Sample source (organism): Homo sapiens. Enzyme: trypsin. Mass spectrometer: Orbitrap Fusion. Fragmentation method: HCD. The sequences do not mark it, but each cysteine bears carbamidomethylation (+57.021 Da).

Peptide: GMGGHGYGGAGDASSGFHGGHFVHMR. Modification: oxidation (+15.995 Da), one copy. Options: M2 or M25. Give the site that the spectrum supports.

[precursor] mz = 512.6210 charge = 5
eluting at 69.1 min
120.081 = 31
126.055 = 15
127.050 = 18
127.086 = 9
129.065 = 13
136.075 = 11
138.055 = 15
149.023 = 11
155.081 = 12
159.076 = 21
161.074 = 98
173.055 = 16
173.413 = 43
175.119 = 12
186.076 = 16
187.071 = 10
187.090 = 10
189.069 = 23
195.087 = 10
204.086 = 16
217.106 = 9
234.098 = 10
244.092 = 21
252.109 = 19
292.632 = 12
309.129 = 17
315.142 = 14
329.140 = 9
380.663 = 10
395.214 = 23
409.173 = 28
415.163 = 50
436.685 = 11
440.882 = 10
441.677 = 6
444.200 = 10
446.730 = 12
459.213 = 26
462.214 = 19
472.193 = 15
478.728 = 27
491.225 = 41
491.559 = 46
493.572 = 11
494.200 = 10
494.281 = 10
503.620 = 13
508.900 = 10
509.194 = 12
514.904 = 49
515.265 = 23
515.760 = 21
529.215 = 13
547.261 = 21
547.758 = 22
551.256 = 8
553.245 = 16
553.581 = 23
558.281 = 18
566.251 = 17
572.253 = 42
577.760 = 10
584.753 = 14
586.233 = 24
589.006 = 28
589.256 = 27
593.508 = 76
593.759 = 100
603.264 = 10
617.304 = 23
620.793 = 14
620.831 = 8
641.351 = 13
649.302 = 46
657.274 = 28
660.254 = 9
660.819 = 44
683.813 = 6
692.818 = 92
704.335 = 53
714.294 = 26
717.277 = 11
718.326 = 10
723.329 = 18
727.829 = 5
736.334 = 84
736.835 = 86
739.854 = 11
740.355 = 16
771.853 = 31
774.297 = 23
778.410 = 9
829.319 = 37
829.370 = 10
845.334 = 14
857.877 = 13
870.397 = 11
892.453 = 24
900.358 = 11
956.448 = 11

Result: site M25, GMGGHGYGGAGDASSGFHGGHFVHM[+15.9949]R. The signal assigned to y14(3+) at 514.904, y12(2+) at 692.818 and y13(2+) at 736.334 is compatible with M25 and not with M2.

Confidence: secure
Assigned peaks: 120.081: Imm-F, 136.075: Imm-Y, 161.074: a2, 175.119: y1, 189.069: b2, 244.092: AGD internal, 252.109: GGH internal, 309.129: GGHG internal, 395.214: y3-CH4SO, 446.730: y8-CH4SO(2+), 459.213: y3, 462.214: y12(3+), 478.728: y8(2+), 491.225: y13(3+), 491.559: y13(3+) M+1, 494.281: y4-CH4SO, 509.194: b12(2+), 514.904: y14(3+), 547.261: y9(2+), 547.758: y9(2+) M+1, 553.245: y15(3+), 553.581: y15(3+) M+1, 558.281: y4, 572.253: y16(3+), 617.304: y11-CH4SO(2+), 620.793: y10(2+), 641.351: y5-CH4SO, 649.302: y11(2+), 660.254: b7, 660.819: y12-CH4SO(2+), 683.813: y12-H2O(2+), 692.818: y12(2+), 704.335: y13-CH4SO(2+), 717.277: b8, 736.334: y13(2+), 736.835: y13(2+) M+1, 739.854: y14-CH4SO(2+), 740.355: y14-CH4SO(2+) M+1, 771.853: y14(2+), 774.297: b9, 778.410: y6-CH4SO, 829.370: y15(2+), 845.334: b10, 857.877: y16(2+), 892.453: y8-CH4SO, 956.448: y8